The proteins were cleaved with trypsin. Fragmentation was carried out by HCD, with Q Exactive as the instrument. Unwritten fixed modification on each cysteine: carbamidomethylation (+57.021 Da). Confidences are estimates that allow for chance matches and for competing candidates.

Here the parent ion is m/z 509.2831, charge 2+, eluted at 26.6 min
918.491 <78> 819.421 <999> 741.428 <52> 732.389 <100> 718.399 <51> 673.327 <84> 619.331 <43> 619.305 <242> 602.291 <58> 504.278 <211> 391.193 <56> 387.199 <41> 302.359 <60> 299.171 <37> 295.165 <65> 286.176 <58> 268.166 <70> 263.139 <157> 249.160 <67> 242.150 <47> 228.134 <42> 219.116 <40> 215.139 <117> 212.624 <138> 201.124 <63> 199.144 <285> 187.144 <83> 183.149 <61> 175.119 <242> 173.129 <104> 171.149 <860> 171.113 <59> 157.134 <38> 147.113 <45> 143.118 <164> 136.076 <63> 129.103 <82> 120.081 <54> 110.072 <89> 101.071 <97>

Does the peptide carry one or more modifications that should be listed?
The answer is no.

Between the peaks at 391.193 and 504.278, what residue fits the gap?
Gap 113.085: leucine or isoleucine (L/I), residue mass 113.084.

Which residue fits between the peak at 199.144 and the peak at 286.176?
Subtraction gives 87.032, which matches the residue mass of serine (S) (87.032).

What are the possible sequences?
VVSLDITDR
P(correct): 99%

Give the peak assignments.
175.119 (y1+) | 391.193 (y3+) | 504.278 (y4+) | 619.305 (y5+) | 732.389 (y6+) | 819.421 (y7+) | 918.491 (y8+) | 199.144 (b2+) | 286.176 (b3+) | 268.166 (b3-H2O+) | 171.149 (a2+) | 173.129 (int. SL-CO) | 187.144 (int. IT-CO) | 201.124 (int. SL) | 215.139 (int. IT)

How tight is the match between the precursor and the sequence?
A theoretical m/z of 509.2824 puts the error at +1.4 ppm.

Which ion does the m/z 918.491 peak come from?
That's y8+ at m/z 918.491, in other words the last 8 residues (VSLDITDR), charge 1+.

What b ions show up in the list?
b2 and b3.